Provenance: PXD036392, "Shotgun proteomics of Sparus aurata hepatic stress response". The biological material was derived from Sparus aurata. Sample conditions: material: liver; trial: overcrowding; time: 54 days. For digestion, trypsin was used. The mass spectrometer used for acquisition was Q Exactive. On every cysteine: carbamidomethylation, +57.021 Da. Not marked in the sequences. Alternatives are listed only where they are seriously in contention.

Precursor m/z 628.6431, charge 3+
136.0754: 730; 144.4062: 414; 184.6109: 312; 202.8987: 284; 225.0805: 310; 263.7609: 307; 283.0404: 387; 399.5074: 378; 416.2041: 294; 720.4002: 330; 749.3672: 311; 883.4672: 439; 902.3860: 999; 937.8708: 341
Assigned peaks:
720.4002	y7
883.4672	y8 +Y
416.2041	b3 +MRQ
902.3860	b7
136.0754	Y immonium
Best match: MRQPMEEVYGAQVFAK
Certainty: 0.90
Elemental formula: C83H130N22O24S2
Calculated mass: 1882.9070 Da
Precursor error: +0.3 ppm
Share of listed intensity explained: 48%
Source protein: Biphenyl hydrolase like (BPHL, A0A671VYA5)
Residues: 181-196
Protein's organism: Sparus aurata
Order taken from the database: M1-Q3, P4-E7, G10-K16